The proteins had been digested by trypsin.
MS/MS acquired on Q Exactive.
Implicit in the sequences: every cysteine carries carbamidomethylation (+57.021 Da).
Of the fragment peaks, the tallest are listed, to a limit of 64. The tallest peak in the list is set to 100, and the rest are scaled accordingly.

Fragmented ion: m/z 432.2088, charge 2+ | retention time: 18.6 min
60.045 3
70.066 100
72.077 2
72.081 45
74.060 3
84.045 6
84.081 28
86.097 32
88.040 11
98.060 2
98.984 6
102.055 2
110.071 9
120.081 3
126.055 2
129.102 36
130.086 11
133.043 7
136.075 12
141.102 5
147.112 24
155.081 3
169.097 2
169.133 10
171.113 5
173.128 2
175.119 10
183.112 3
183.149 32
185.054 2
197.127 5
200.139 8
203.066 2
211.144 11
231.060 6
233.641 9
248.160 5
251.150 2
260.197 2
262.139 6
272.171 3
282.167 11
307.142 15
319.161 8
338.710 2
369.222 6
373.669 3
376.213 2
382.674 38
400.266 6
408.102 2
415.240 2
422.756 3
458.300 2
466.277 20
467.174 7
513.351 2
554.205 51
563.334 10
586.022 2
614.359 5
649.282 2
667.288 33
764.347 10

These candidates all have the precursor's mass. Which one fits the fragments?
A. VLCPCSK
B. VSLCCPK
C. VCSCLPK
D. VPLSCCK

Answer: D, VPLSCCK.

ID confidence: 99%
Fragment assignments:
147.112: y1
307.142: y2
467.174: y3
554.205: y4
667.288: y5
764.347: y6
382.674: y6^2
197.127: b2
129.102: y1-H2O
130.086: y1-NH3
649.282: y5-H2O
373.669: y6-H2O^2
169.133: a2
183.149: internal-PL-CO
211.144: internal-PL
408.102: internal-SCC
60.045: Imm-S
70.066: Imm-P
72.081: Imm-V
84.081: Imm-K-NH3
86.097: Imm-L/I
133.043: Imm-C(cam)